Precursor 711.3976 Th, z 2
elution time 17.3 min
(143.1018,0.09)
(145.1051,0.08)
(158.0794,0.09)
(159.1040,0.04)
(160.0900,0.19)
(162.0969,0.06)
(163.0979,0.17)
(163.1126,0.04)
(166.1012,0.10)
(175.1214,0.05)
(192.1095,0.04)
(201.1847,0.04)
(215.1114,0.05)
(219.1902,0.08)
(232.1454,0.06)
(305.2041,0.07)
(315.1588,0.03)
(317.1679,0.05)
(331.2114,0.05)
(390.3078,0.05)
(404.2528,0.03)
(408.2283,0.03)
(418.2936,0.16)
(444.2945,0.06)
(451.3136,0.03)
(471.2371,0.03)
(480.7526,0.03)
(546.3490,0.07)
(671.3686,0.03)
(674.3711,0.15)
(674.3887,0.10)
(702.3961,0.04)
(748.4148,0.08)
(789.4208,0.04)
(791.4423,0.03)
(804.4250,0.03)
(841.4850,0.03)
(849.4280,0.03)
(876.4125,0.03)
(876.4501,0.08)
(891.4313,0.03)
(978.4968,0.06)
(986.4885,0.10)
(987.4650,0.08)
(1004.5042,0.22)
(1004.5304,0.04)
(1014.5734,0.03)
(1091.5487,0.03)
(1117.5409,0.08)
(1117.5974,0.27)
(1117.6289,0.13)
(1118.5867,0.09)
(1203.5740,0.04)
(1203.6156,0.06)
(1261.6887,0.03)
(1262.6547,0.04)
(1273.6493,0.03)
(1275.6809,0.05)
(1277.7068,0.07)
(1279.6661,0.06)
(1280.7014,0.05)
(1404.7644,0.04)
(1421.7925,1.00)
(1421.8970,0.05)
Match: [iTRAQ8plex]-IQSDTEIVGR
Certainty: 0.99
Modified residues: an iTRAQ 8-plex tag on the N-terminus | Formula: C53[13C]7H104N17[15N]O21 | Share of listed intensity explained: 44% | Bond coverage: 7 of 9 | Measured neutral mass: 1420.781 Da
What each peak is: {"175.12": "y1", "215.11": "y2-NH3", "331.21": "y3", "390.31": "a1", "418.29": "b1", "444.29": "y4", "546.35": "b2", "674.39": "y6", "702.40": "p-H2O²⁺", "748.41": "b4", "789.42": "y7", "876.45": "y8", "978.50": "b6", "986.49": "y9-H2O", "987.47": "y9-NH3", "1004.50": "y9", "1421.79": "p"}

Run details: Source organism: Thermococcus eurythermalis. The proteins were cleaved with trypsin. Acquired on TripleTOF 5600.